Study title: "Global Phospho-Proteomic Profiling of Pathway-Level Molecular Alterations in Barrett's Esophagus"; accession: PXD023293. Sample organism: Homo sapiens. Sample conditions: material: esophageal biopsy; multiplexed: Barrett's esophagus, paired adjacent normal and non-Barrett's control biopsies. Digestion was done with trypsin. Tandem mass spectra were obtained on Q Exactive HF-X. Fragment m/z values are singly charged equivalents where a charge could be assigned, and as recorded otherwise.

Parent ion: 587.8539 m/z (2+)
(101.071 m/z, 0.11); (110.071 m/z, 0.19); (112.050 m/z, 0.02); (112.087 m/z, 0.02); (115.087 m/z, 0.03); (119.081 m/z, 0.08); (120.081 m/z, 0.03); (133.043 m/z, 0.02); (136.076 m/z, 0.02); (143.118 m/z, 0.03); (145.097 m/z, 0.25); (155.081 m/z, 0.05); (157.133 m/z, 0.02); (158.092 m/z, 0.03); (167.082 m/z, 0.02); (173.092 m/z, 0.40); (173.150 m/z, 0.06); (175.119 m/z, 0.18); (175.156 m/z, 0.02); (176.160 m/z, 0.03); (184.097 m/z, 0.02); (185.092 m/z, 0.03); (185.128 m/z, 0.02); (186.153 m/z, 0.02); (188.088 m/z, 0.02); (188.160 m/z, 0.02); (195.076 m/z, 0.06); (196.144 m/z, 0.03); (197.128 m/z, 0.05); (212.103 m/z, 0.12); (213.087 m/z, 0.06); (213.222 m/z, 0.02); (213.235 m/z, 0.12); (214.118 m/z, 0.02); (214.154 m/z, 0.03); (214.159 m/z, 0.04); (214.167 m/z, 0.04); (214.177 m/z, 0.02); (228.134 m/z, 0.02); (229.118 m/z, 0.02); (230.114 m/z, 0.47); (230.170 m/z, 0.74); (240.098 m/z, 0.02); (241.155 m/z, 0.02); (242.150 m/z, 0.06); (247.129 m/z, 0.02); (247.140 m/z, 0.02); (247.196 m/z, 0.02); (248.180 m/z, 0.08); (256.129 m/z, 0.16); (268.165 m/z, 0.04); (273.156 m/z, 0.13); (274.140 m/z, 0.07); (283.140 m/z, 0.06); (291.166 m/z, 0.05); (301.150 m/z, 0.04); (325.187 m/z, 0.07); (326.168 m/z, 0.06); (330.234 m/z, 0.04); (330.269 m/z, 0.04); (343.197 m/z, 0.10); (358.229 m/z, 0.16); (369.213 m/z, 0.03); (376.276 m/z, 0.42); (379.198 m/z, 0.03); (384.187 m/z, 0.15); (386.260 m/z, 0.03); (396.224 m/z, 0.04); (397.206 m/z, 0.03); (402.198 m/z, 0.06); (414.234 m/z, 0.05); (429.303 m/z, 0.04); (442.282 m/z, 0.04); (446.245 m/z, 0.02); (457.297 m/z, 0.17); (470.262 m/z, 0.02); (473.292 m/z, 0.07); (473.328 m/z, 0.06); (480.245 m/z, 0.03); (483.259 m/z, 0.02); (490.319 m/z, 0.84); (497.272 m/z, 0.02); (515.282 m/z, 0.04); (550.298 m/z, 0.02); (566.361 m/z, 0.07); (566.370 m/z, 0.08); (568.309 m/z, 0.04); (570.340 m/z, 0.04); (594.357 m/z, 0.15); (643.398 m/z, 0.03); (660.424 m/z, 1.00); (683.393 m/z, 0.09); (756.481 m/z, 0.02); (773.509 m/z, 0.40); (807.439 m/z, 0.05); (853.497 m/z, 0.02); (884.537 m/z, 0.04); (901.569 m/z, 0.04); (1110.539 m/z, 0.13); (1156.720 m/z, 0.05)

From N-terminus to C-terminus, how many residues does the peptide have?
A total of 9 residues.

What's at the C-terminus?
Lysine, K.

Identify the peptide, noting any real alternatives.
1) TATQLAVNK[TMT6plex] | very high, 99%

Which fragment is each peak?
imm(Q) at 101.071; a2+ at 145.097; b2-H2O+ at 155.081; LA-CO internal at 157.133; b2+ at 173.092; LA internal at 185.128; TQ-H2O internal at 212.103; VN internal at 214.118; QL-CO internal at 214.154; TQ internal at 230.114; cleaved tag at 230.170; QL internal at 242.150; b3-H2O+ at 256.129; b3+ at 274.140; ATQ-H2O internal at 283.140; ATQ internal at 301.150; TQL-H2O internal at 325.187; TQL internal at 343.197; y1+ at 376.276; b4-H2O+ at 384.187; b4+ at 402.198; ATQL internal at 414.234; y2-NH3+ at 473.292; y2+ at 490.319; b5-H2O+ at 497.272; b5+ at 515.282; b6-H2O+ at 568.309; y4-NH3+ at 643.398; y4+ at 660.424; y5-NH3+ at 756.481; y5+ at 773.509; y6-NH3+ at 884.537; y6+ at 901.569

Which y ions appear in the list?
y1, y2, y4, y5 and y6.